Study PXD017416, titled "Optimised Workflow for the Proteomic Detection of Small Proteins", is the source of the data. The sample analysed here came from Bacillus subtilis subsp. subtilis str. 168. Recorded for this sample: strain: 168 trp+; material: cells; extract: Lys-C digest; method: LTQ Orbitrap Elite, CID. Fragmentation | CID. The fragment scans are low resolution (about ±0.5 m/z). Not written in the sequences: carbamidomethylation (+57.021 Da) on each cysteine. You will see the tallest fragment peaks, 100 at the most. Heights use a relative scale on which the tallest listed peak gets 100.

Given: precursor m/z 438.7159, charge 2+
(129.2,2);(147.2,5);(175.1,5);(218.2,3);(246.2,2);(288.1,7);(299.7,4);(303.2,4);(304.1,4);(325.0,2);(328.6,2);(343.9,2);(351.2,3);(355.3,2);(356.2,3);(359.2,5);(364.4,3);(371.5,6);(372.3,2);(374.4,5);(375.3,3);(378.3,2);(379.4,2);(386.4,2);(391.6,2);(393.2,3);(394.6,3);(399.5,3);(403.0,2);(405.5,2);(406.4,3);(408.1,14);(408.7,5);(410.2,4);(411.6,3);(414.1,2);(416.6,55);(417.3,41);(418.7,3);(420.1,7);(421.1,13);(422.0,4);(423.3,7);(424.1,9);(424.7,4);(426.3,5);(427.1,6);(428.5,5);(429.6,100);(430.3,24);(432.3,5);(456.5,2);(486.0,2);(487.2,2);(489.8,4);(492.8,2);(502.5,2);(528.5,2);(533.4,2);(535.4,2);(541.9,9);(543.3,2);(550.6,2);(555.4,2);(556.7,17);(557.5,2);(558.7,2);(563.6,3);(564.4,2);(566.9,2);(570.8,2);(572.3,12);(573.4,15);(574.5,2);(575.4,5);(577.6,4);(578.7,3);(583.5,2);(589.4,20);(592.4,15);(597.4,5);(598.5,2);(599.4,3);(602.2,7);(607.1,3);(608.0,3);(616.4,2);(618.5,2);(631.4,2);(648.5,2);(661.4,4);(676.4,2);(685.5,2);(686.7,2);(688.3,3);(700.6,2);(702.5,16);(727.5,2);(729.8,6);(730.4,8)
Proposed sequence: (carb)-MEAQVQK
Chance of being right: 0.90
Modified residues: carbamylation on the N-terminus
Mass error: +0.2 ppm
Bonds covered: 5 of 6
Species: Bacillus subtilis
Order taken from the database: V5-Q6
Peak assignments: {"y3+ +VQK": 374.4, "y4+ +Q": 502.5, "y5+ +A": 573.4, "y6+ +E": 702.5, "b1+ +(carb)-M": 175.1, "b2+ +E": 304.1, "b6+": 730.4, "parent-H2O++": 429.6, "y5+ 13C": 574.5}